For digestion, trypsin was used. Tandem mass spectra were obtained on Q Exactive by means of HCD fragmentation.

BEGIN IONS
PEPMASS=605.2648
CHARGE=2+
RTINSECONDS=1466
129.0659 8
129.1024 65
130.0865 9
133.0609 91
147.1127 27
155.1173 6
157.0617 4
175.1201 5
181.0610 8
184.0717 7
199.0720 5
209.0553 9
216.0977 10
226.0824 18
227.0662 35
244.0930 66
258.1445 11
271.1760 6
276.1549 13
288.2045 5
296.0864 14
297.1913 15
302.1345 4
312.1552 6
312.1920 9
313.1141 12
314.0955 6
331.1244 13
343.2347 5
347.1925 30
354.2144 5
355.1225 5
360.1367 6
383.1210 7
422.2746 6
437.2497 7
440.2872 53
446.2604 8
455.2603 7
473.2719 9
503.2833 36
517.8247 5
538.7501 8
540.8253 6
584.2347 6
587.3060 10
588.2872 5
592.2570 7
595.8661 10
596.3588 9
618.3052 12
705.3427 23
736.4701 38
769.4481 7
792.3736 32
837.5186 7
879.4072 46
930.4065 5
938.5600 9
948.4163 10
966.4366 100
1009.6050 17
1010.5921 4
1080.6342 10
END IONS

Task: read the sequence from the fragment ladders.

The precursor m/z of 605.2648 at charge 2+ translates to a neutral mass of 1208.515 Da.

The y series is read from the C-terminus and starts from water plus a proton (19.018):
y1 147.1127: +128.0949 = K
y2 276.1549: +129.0422 = E
y3 347.1925: +71.0376 = A
y4 446.2604: +99.0679 = V
y5 503.2833: +57.0229 = G
y6 618.3052: +115.0219 = a gap consistent with D
y7 705.3427: +87.0375 = S
y8 792.3736: +87.0309 = S
y9 879.4072: +87.0336 = S
y10 966.4366: +87.0294 = S
Intact peptide (MH+) less the final y ion: 243.09 = perhaps D + Q, or E + N, or G + W (order unknown)

b series (read from the N-terminus; start 1.007, a proton):
b2 244.0930: +243.0857 = perhaps D + Q, or E + N, or G + W (order unknown)
b3 331.1244: +87.0314 = S

That gives (243.0857 Da)SSSS(115.0219 Da)GVAEK; these steps do not settle the rest.

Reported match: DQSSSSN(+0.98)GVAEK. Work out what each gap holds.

243.0857 = DQ (calculated 243.086)
115.0219 = N(+0.98) (calculated 115.027)
Whole peptide: calculated 1208.516 Da, measured 1208.515.

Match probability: 0.99
Annotation: 129.1024: y1-H2O | 130.0865: y1-NH3 | 147.1127: y1 | 216.0977: a2 | 226.0824: b2-H2O | 227.0662: b2-NH3 | 244.0930: b2 | 258.1445: y2-H2O | 276.1549: y2 | 313.1141: b3-H2O | 314.0955: b3-NH3 | 331.1244: b3 | 347.1925: y3 | 446.2604: y4 | 503.2833: y5 | 538.7501: y11-H2O++ | 618.3052: y6 | 705.3427: y7 | 792.3736: y8 | 879.4072: y9 | 966.4366: y10